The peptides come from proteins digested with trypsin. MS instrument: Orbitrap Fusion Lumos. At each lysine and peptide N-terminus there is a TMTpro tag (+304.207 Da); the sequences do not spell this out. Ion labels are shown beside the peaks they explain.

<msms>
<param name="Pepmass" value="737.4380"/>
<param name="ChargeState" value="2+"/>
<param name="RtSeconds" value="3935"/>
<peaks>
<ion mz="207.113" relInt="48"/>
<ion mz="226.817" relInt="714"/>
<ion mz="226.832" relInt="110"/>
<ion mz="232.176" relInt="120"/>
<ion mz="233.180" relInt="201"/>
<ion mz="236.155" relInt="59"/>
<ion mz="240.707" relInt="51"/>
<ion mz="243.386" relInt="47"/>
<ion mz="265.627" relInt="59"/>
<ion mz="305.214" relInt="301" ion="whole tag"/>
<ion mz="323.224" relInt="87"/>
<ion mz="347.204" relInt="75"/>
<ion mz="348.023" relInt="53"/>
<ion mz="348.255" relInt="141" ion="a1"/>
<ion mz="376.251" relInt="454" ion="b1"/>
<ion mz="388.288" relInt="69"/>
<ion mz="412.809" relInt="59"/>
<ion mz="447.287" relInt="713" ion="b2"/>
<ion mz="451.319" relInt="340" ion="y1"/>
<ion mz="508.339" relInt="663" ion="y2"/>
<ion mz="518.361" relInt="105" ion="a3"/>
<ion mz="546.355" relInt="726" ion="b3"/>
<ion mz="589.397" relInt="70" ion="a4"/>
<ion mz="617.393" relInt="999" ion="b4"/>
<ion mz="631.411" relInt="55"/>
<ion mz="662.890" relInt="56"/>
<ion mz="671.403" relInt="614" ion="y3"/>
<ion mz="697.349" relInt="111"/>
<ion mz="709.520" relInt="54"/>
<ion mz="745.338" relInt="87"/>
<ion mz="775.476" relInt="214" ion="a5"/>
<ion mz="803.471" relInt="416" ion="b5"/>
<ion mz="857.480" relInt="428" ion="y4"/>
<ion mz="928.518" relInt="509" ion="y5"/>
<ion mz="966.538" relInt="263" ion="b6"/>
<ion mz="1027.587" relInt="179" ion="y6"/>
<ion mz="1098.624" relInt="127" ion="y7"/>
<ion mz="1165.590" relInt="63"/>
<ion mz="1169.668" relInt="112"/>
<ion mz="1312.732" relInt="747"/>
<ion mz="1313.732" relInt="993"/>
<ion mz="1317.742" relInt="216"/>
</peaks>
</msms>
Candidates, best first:
* AAVAWYGK: 99%
Modified residues: only the fixed ones
Calculated mass: 1472.8637 Da
Matched intensity: 63%
Bonds covered: 7 of 7
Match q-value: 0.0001
Measured neutral mass: 1472.861 Da